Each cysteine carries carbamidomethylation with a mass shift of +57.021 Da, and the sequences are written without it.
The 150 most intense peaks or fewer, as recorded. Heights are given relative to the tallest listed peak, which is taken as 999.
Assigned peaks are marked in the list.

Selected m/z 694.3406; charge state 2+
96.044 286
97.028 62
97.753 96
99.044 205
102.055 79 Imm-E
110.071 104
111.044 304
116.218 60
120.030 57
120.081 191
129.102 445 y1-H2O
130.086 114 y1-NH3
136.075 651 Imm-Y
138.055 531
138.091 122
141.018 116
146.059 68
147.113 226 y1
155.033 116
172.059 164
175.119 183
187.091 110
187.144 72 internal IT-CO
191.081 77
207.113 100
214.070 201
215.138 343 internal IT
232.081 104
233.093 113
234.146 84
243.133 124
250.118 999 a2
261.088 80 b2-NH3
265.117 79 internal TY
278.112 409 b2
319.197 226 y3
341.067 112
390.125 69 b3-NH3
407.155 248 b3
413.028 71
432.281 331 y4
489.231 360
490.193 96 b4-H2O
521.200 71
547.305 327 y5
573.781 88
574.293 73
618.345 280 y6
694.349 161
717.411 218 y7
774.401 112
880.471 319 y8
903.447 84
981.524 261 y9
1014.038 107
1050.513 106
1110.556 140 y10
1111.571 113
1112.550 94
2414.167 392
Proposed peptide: NYETYVAN[+0.9840]ITAK
ID confidence: firm, 99%
Cleavages seen: 9 of 11
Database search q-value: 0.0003
Organism: Flavobacterium johnsoniae

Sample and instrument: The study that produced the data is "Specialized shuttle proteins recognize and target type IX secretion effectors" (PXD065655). The material is from Flavobacterium johnsoniae. Recorded for this sample: strain: CJ1827 (streptomycin-resistant derivative of ATCC 17061); material: cell lysate; medium: Casitone Yeast Extract (CYE); extract: anti-GFP co-immunoprecipitation after DSSO cross-linking. The proteins had been digested by trypsin. Acquisition was done on Q Exactive Plus. These are deconvoluted peaks, so an ion of higher charge, the precursor included, can appear at its 1+ m/z.